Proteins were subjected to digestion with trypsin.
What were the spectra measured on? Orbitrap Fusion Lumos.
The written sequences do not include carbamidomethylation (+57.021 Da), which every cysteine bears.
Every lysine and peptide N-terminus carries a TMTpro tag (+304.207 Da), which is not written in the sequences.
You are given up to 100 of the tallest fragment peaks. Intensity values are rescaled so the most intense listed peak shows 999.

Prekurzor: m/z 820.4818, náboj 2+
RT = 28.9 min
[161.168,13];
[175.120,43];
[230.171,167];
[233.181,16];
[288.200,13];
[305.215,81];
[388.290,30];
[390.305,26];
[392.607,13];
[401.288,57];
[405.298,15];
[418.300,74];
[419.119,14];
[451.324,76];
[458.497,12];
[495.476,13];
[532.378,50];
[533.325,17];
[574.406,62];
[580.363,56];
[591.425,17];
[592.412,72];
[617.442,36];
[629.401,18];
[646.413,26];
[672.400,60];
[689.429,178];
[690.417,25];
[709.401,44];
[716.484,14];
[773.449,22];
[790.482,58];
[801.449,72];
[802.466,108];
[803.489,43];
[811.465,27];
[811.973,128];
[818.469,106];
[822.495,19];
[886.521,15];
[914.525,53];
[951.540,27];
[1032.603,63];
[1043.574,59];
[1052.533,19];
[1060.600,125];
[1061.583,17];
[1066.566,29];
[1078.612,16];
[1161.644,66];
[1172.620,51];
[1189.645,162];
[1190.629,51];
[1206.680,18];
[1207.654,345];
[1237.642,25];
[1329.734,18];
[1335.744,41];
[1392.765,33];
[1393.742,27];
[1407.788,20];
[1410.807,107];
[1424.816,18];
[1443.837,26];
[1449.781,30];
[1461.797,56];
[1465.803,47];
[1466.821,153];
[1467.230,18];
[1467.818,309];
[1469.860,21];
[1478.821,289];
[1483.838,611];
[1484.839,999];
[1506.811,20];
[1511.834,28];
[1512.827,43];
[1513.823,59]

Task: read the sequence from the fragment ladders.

Precursor m/z = 820.4818, charge = 2+, neutral mass = 1638.949 Da.

The y ions, taken from the C-terminus, build up from water plus a proton (19.018):
y1 451.324: +432.306 = K(+304.21)
y2 580.363: +129.039 = E
y3 709.401: +129.038 = E
y4 822.495: +113.094 = L/I
y5 951.540: +129.045 = E
y6 1066.566: +115.026 = D
From the last y ion to the whole peptide (MH+): 573.39 = possibly L/I + R, after taking off the terminal +304.21

b series, read from the N-terminus, beginning at a proton (1.007):
b1 418.300: +417.293 = L/I with the terminal +304.21
b2 574.406: +156.106 = R
b3 689.429: +115.023 = D
b4 818.469: +129.040 = E
b6 1060.600: +242.131 = possibly E + L/I
b7 1189.645: +129.045 = E
From the last b ion to the whole peptide (MH+, less water): 432.30 = K(+304.21)

LRDEIEEK matches; calculated mass 1638.944 Da. These steps cannot tell L from I.

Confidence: 99%
Fragment assignments:
m/z 305.215: tag ion
m/z 390.305: a1
m/z 418.300: b1
m/z 451.324: y1
m/z 574.406: b2
m/z 580.363: y2
m/z 672.400: b3-NH3
m/z 689.429: b3
m/z 709.401: y3
m/z 790.482: a4
m/z 801.449: b4-NH3
m/z 811.465: prec-H2O^2+
m/z 811.973: prec-NH3^2+
m/z 818.469: b4
m/z 822.495: y4
m/z 914.525: b5-NH3
m/z 951.540: y5
m/z 1032.603: a6
m/z 1043.574: b6-NH3
m/z 1060.600: b6
m/z 1066.566: y6
m/z 1161.644: a7
m/z 1172.620: b7-NH3
m/z 1189.645: b7